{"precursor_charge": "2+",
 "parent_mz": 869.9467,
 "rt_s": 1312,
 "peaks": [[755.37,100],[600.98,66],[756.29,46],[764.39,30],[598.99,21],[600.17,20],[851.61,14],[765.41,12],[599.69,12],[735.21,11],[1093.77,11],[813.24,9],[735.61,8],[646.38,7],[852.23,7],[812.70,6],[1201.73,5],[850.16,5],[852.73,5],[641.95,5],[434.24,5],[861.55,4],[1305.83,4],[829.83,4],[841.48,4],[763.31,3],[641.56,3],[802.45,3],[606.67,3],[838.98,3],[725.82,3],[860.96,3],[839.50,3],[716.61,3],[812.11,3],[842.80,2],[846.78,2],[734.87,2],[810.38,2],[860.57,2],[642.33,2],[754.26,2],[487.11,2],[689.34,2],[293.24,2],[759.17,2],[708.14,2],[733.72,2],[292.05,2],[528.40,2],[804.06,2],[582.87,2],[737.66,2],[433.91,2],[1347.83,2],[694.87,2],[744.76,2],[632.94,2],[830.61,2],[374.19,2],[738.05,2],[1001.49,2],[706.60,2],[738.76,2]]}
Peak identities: no assignments
First choice: no peptide assigned

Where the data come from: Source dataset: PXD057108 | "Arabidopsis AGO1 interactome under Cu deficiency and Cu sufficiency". The sample is from Arabidopsis thaliana. The study searches for proteins interacting with ARGONAUTE 1 (AGO1) in Arabidopsis seedlings grown under copper deficiency or copper sufficiency. Twin-Strep-tagged AGO1 complexes from independent transgenic lines were affinity purified and identified by tandem MS, with a TST-GFP line as a control for nonspecific binding. Protein digestion was performed with trypsin. Fragment spectra were generated by CID and measured on Orbitrap Fusion. Fragment m/z values are accurate only to about 0.5.